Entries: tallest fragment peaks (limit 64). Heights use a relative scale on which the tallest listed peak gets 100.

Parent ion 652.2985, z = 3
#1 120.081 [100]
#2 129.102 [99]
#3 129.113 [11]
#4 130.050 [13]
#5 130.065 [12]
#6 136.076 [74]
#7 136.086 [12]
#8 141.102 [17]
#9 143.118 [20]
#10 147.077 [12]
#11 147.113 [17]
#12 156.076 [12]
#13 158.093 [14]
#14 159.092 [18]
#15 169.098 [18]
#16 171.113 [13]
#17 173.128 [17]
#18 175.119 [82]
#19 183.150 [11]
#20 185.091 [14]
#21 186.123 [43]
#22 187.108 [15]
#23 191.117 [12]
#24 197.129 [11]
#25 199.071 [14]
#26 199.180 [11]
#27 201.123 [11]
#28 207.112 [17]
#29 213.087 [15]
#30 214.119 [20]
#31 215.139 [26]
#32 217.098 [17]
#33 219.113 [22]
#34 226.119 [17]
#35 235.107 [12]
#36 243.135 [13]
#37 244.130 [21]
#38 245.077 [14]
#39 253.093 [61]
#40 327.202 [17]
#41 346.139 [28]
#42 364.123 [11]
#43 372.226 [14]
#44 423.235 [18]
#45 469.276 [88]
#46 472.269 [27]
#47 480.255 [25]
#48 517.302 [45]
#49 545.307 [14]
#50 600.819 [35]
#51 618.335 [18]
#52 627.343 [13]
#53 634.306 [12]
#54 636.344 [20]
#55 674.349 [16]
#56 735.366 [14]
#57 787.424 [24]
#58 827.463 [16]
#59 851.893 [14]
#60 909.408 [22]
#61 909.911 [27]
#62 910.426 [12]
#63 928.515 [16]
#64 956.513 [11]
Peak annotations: y1+ (175.119) | y4+ (545.307) | y5+ (674.349) | y6+ (787.424) | y7++ (472.269) | y10++ (600.819) | y14++ (851.893) | y15++ (909.408) | b2+ (253.093) | y1-NH3+ (158.093) | b3-H2O+ (364.123) | R immonium (129.113) | y15++ iso1 (909.911)
Putative IDs: {"HDEEEDAADRLEQLER": "high, 99%"}
Modifications: none | Formula: C78H123N25O34 | Monoisotopic mass: 1953.8664 Da | Backbone bonds with an ion: 8 of 15 | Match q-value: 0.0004 | Precursor neutral mass: 1953.874 Da | Stretches of unproven order: E3-D6, A7-D9, Q13-E15

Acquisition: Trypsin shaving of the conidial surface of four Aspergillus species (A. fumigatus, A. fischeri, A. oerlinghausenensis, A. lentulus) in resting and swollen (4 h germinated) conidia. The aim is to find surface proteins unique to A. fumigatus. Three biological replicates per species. Sample conditions: material: conidial surface peptides (trypsin shaving); medium: potato dextrose agar. Proteolysis was carried out with trypsin. What were the spectra measured on? Q Exactive HF.